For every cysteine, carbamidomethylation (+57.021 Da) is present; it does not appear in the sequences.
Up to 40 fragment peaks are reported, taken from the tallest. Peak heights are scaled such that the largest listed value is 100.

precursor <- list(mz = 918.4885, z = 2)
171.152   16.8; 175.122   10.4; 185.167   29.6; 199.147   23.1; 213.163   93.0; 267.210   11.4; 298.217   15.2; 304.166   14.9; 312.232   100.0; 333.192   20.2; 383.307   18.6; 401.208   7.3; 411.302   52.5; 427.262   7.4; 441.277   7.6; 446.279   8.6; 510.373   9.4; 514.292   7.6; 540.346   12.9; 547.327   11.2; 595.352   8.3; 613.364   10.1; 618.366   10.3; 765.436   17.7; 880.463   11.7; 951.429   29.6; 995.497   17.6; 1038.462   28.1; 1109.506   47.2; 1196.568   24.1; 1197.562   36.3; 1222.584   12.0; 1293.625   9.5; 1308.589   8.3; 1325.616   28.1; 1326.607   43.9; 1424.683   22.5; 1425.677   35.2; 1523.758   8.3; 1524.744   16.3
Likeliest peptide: VLVVVESDN[Deamidated]DFATLSAR - 0.99
Precursor error: +17.0 ppm | Matched intensity: 68% | Source protein: Large ribosomal subunit protein uL4 (rplD, A0AAW9JW07) | Measured neutral mass: 1834.962 Da
Ions assigned: 171.152 [int VV-CO]; 175.122 [y1]; 185.167 [a2]; 199.147 [int VV]; 213.163 [b2]; 298.217 [int VVV]; 312.232 [b3]; 333.192 [y3]; 383.307 [a4]; 411.302 [b4]; 427.262 [int VVVE]; 446.279 [y4]; 510.373 [b5]; 547.327 [y5]; 618.366 [y6]; 765.436 [y7]; 880.463 [y8]; 995.497 [y9]; 1197.562 [y11]; 1308.589 [y12-H2O]; 1326.607 [y12]; 1425.677 [y13]; 1524.744 [y14]

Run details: Recorded for this sample: material: bacterial cells; medium: meat simulation medium; time: exponential growth phase. Digestion of the proteins employed trypsin. Spectra from Q Exactive HF-X, fragmentation method HCD.